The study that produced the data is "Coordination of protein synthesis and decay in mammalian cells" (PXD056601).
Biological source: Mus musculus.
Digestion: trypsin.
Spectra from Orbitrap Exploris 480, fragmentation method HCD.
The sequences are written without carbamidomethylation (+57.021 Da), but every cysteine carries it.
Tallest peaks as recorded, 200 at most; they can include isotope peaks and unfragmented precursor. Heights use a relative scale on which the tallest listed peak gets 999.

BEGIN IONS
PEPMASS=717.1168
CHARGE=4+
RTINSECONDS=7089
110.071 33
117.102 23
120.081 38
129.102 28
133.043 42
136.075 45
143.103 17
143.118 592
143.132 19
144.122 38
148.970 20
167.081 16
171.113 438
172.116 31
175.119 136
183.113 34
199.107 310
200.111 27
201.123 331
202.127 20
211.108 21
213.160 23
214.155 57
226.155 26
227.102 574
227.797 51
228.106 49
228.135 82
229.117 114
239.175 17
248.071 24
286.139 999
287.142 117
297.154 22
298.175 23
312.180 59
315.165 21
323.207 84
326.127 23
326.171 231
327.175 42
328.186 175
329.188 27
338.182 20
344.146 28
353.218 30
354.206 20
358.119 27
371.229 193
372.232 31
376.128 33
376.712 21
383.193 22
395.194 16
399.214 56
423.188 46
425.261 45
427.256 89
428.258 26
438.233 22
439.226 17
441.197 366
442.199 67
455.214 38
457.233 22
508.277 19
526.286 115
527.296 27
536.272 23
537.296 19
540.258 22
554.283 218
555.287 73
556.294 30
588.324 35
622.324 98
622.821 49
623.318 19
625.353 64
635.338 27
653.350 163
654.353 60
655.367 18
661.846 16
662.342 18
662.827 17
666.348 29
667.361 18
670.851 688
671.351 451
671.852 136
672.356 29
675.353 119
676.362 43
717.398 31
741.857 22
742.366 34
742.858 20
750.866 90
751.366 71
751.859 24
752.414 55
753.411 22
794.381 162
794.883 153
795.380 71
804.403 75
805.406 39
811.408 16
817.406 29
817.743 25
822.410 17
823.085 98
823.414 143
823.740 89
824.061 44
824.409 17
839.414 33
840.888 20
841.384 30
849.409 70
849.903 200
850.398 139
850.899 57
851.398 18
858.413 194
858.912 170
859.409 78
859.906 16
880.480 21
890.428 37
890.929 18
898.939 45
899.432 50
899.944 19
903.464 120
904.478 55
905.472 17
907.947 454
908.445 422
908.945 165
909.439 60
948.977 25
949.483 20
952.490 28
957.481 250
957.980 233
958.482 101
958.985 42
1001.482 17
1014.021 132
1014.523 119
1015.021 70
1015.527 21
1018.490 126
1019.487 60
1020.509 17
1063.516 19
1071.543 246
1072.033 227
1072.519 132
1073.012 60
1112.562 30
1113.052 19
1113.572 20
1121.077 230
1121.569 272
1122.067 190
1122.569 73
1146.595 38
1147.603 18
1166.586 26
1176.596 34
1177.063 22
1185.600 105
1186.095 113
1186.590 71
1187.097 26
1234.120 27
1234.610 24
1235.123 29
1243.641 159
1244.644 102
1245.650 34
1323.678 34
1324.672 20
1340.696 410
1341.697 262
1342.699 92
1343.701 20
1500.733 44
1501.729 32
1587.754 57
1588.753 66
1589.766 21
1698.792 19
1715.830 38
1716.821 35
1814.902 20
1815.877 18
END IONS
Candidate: GLDIPEVDLVVQSCPPKDVESYIHR, 99%
Modified residues: only the fixed ones | Error: +0.1 ppm | Intensity explained: 83% | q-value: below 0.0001 | Source protein: Nucleolar RNA helicase 2 (Ddx21, Q9JIK5) | Residues: 572-596 | Precursor neutral mass: 2864.438 Da | Order not shown by the fragments: G1-L2
Assignments: 110.071: immonium H; 133.043: immonium C(cam); 136.075: immonium Y; 143.118: a2; 144.122: a2 isotope; 171.113: b2; 172.116: b2 isotope; 175.119: y1; 199.107: internal PE-CO; 200.111: internal PE-CO isotope; 201.123: internal LD-CO; 202.127: internal LD-CO isotope; 213.160: internal LV; 226.155: internal PK; 227.102: internal PE; 228.106: internal PE isotope; 228.135: internal VQ; 229.117: internal LD; 248.071: internal SC; 286.139: b3; 287.142: b3 isotope; 297.154: internal VQS-H2O; 312.180: y2; 315.165: internal VQS; 323.207: internal PPK; 326.171: internal DIP; 327.175: internal DIP isotope; 328.186: internal VDL; 329.188: internal VDL isotope; 338.182: y5++; 344.146: internal EVD; 358.119: internal QSC-H2O; 376.128: internal QSC; 425.261: y3; 427.256: internal VDLV; 428.258: internal VDLV isotope; 438.233: internal PPKD; 441.197: internal PEVD; 442.199: internal PEVD isotope; 455.214: internal DIPE; 554.283: internal PEVDL; 555.287: internal PEVDL isotope; 556.294: internal PEVDL 2nd isotope; 588.324: y4; 622.324: y10++; 622.821: y10++ isotope; 623.318: y10++ 2nd isotope; 653.350: internal PEVDLV; 654.353: internal PEVDLV isotope; 661.846: y11-H2O++; 662.342: y11-NH3++; 666.348: internal PPKDVE; 670.851: y11++; 671.351: y11++ isotope; 671.852: y11++ 2nd isotope; 672.356: y11++ 3rd isotope; 675.353: y5; 676.362: y5 isotope; 741.857: y12-H2O++; 742.366: y12-H2O++ isotope; 750.866: y12++; 751.366: y12++ isotope; 794.381: y13++; 794.883: y13++ isotope; 795.380: y13++ 2nd isotope; 804.403: y6; 805.406: y6 isotope; 823.085: y21+++; 823.414: y21+++ isotope; 839.414: b8; 849.409: y14-H2O++; 849.903: y14-NH3++; 850.398: y14-NH3++ isotope; 850.899: y14-NH3++ 2nd isotope; 851.398: y14-NH3++ 3rd isotope; 858.413: y14++; 858.912: y14++ isotope; 859.409: y14++ 2nd isotope; 859.906: y14++ 3rd isotope; 898.939: y15-H2O++; 903.464: y7; 907.947: y15++; 908.445: y15++ isotope; 908.945: y15++ 2nd isotope; 909.439: y15++ 3rd isotope; 948.977: y16-NH3++; 949.483: y16-NH3++ isotope; 952.490: b9; 957.481: y16++; 957.980: y16++ isotope; 958.482: y16++ 2nd isotope; 958.985: y16++ 3rd isotope; 1014.021: y17++; 1014.523: y17++ isotope; 1015.021: y17++ 2nd isotope; 1015.527: y17++ 3rd isotope; 1018.490: y8; 1019.487: y8 isotope; 1071.543: y18++; 1112.562: y19-NH3++; 1121.077: y19++; 1146.595: y9; 1147.603: y9 isotope; 1176.596: y20-H2O++; 1177.063: y20-NH3++; 1185.600: y20++; 1186.095: y20++ isotope; 1186.590: y20++ 2nd isotope; 1187.097: y20++ 3rd isotope; 1234.120: y21++; 1243.641: y10; 1244.644: y10 isotope; 1245.650: y10 2nd isotope; 1323.678: y11-NH3; 1324.672: y11-NH3 isotope; 1340.696: y11; 1341.697: y11 isotope; 1342.699: y11 2nd isotope; 1343.701: y11 3rd isotope; 1500.733: y12; 1501.729: y12 isotope; 1587.754: y13; 1588.753: y13 isotope; 1589.766: y13 2nd isotope; 1698.792: y14-NH3; 1715.830: y14; 1716.821: y14 isotope; 1814.902: y15